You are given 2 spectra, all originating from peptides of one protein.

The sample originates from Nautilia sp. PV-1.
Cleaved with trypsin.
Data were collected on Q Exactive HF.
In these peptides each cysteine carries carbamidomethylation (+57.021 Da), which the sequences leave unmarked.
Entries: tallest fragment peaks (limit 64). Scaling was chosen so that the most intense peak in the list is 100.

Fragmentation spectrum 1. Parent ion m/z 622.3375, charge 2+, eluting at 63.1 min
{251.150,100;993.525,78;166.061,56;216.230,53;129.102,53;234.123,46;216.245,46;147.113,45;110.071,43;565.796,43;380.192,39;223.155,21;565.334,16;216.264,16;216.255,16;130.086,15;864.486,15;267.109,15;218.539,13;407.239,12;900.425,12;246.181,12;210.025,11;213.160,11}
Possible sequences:
1) IHEAIDYGVVK, secure, 99%
Peak labels:
y1: 147.11
y2: 246.18
y5: 565.33
y8: 864.49
y9: 993.53
y10 2+: 565.80
b2: 251.15
b3: 380.19
y1-H2O: 129.10
y1-NH3: 130.09
a2: 223.16
int HE: 267.11
imm H: 110.07

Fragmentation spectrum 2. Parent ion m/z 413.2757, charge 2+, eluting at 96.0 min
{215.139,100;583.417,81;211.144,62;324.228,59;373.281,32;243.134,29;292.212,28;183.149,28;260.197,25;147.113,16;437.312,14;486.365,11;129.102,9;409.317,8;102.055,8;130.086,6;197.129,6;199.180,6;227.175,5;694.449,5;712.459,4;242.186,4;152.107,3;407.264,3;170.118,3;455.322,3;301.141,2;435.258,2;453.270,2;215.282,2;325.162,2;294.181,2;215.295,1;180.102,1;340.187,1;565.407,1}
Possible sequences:
1) LEPIILK, secure, 99%
Peak labels:
y1: 147.11
y2: 260.20
y3: 373.28
y4: 486.37
y5: 583.42
y5 2+: 292.21
y6: 712.46
b2: 243.13
b3: 340.19
b4: 453.27
y1-H2O: 129.10
y1-NH3: 130.09
y2-H2O: 242.19
y6-H2O: 694.45
b4-H2O: 435.26
a2: 215.14
int PI-CO: 183.15
int II-CO: 199.18
int PI: 211.14
int II: 227.18
int PII: 324.23
int PIIL: 437.31
imm E: 102.06

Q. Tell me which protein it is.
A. Fructose-bisphosphate aldolase (fbaA, B9L8T6, Nautilia profundicola).

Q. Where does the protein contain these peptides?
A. LEPIILK (234-240), IHEAIDYGVVK (273-283).

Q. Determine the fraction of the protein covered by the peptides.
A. 18 of its 354 residues (5%).